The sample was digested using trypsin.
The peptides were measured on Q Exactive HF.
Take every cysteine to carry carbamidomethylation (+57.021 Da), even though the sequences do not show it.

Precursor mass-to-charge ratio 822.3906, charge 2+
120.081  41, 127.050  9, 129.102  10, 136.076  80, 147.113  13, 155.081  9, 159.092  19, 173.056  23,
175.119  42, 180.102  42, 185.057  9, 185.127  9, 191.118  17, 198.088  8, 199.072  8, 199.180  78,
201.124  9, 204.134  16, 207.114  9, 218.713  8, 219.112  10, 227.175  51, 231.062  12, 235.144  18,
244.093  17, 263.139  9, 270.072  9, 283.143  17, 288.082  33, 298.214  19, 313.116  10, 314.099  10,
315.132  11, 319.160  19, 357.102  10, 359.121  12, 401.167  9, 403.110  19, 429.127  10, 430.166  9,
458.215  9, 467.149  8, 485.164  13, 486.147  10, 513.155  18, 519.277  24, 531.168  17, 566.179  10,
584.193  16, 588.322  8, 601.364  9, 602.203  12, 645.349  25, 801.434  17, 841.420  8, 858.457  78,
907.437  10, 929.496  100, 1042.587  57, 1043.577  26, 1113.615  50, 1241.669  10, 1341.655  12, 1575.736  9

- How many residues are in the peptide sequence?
  The peptide is 17 residues long.

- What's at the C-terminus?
  Residue: arginine (R).

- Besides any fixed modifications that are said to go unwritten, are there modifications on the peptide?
  Yes, this peptide carries deamidation on N1.

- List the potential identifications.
  N[Deamidated]GDDGAALAGGVGLNWR, probability 0.98

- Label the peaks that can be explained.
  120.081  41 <?>, 127.050  9 <?>, 129.102  10 <?>, 136.076  80 <?>, 147.113  13 <?>, 155.081  9 <?>, 159.092  19 <W immonium>, 173.056  23 <b2>,
175.119  42 <y1>, 180.102  42 <?>, 185.057  9 <?>, 185.127  9 <internal AL>, 191.118  17 <?>, 198.088  8 <?>, 199.072  8 <?>, 199.180  78 <?>,
201.124  9 <?>, 204.134  16 <?>, 207.114  9 <?>, 218.713  8 <?>, 219.112  10 <?>, 227.175  51 <?>, 231.062  12 <internal DD>, 235.144  18 <?>,
244.093  17 <internal DGA>, 263.139  9 <?>, 270.072  9 <b3-H2O>, 283.143  17 <?>, 288.082  33 <b3>, 298.214  19 <?>, 313.116  10 <?>, 314.099  10 <?>,
315.132  11 <internal DGAA>, 319.160  19 <?>, 357.102  10 <?>, 359.121  12 <internal DDGA>, 401.167  9 <?>, 403.110  19 <b4>, 429.127  10 <?>, 430.166  9 <?>,
458.215  9 <y3-NH3>, 467.149  8 <?>, 485.164  13 <?>, 486.147  10 <?>, 513.155  18 <b6-H2O>, 519.277  24 <?>, 531.168  17 <b6>, 566.179  10 <?>,
584.193  16 <b7-H2O>, 588.322  8 <y4>, 601.364  9 <?>, 602.203  12 <b7>, 645.349  25 <y5>, 801.434  17 <y7>, 841.420  8 <y8-NH3>, 858.457  78 <y8>,
907.437  10 <?>, 929.496  100 <y9>, 1042.587  57 <y10>, 1043.577  26 <?>, 1113.615  50 <y11>, 1241.669  10 <y13>, 1341.655  12 <?>, 1575.736  9 <?>